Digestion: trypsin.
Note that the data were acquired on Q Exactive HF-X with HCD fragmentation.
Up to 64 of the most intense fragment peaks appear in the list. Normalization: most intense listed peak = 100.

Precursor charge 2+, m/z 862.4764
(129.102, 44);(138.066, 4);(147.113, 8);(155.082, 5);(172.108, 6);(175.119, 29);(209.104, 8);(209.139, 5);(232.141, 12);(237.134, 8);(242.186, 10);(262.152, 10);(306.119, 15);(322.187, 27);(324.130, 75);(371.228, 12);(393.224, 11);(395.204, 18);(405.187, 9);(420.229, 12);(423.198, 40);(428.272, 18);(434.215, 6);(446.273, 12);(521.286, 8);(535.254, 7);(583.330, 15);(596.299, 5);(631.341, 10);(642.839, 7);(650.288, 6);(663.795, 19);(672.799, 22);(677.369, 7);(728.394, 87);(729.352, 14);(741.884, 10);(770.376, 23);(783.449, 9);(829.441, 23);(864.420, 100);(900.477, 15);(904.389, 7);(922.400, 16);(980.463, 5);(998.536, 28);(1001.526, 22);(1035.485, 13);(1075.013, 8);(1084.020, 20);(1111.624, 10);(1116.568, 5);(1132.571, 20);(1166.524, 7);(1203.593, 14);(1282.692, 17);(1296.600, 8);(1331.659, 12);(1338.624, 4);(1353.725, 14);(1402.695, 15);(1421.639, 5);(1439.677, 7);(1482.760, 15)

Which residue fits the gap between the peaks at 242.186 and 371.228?
Difference 129.042, in line with glutamate (E) (residue mass 129.043).

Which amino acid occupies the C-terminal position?
Arginine (R)

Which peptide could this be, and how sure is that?
LKEAGNINTSLHTLGR - very high

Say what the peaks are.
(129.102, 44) [?];(138.066, 4) [?];(147.113, 8) [?];(155.082, 5) [?];(172.108, 6) [?];(175.119, 29) [y(1)];(209.104, 8) [?];(209.139, 5) [?];(232.141, 12) [y(2)];(237.134, 8) [?];(242.186, 10) [b(2)];(262.152, 10) [?];(306.119, 15) [?];(322.187, 27) [?];(324.130, 75) [?];(371.228, 12) [b(3)];(393.224, 11) [?];(395.204, 18) [?];(405.187, 9) [?];(420.229, 12) [?];(423.198, 40) [?];(428.272, 18) [?];(434.215, 6) [?];(446.273, 12) [y(4)];(521.286, 8) [?];(535.254, 7) [?];(583.330, 15) [y(5)];(596.299, 5) [b(6)-NH3];(631.341, 10) [?];(642.839, 7) [?];(650.288, 6) [?];(663.795, 19) [?];(672.799, 22) [?];(677.369, 7) [y(13)^2];(728.394, 87) [?];(729.352, 14) [?];(741.884, 10) [y(14)^2];(770.376, 23) [?];(783.449, 9) [y(7)];(829.441, 23) [?];(864.420, 100) [?];(900.477, 15) [?];(904.389, 7) [?];(922.400, 16) [?];(980.463, 5) [?];(998.536, 28) [y(9)];(1001.526, 22) [?];(1035.485, 13) [?];(1075.013, 8) [?];(1084.020, 20) [?];(1111.624, 10) [y(10)];(1116.568, 5) [?];(1132.571, 20) [?];(1166.524, 7) [?];(1203.593, 14) [?];(1282.692, 17) [y(12)];(1296.600, 8) [?];(1331.659, 12) [?];(1338.624, 4) [?];(1353.725, 14) [y(13)];(1402.695, 15) [?];(1421.639, 5) [?];(1439.677, 7) [?];(1482.760, 15) [y(14)]

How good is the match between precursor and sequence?
Using the theoretical m/z of 862.4761, one obtains an error of +0.3 ppm.

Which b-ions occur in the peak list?
b2 and b3.